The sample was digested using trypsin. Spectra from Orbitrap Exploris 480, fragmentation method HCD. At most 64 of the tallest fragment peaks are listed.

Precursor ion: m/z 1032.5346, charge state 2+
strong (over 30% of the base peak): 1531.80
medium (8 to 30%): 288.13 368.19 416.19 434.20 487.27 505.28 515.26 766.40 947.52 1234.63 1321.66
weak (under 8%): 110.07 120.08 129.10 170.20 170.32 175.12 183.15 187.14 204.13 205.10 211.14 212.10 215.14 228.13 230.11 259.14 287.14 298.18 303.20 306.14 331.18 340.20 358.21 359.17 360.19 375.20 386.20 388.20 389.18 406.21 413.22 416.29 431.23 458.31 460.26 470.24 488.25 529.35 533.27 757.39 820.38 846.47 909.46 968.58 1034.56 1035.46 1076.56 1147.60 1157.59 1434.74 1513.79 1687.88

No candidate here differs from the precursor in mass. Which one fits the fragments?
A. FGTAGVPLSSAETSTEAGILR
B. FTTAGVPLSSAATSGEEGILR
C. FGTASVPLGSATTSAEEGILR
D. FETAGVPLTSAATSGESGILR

A, namely FGTAGVPLSSAETSTEAGILR. Matched ions (b and y): 17 for A, 2 for B, 8 for C and 2 for D.

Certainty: 0.99
Peak assignments: 1531.80 [y_15], 515.26 [b_6-H2O], 505.28 [a_6], 1321.66 [y_13], 416.19 [b_5-H2O], 1234.63 [y_12], 766.40 [y_15^2], 947.52 [y_9], 288.13 [b_3-H2O], 434.20 [b_5], 183.15 [int PL-CO], 175.12 [y_1], 1076.56 [y_10], 1147.60 [y_11], 533.27 [b_6], 529.35 [y_5], 120.08 [F immonium], 846.47 [y_8], 1434.74 [y_14], 406.21 [a_5], 211.14 [int PL], 359.17 [b_4-H2O], 1513.79 [y_15-H2O], 306.14 [b_3], 230.11 [int GTA], 287.14 [int GTAG], 1687.88 [y_17], 228.13 [int AGV], 458.31 [y_4], 298.18 [int PLS], 757.39 [y_15-H2O^2], 205.10 [b_2], 212.10 [int GTA-H2O]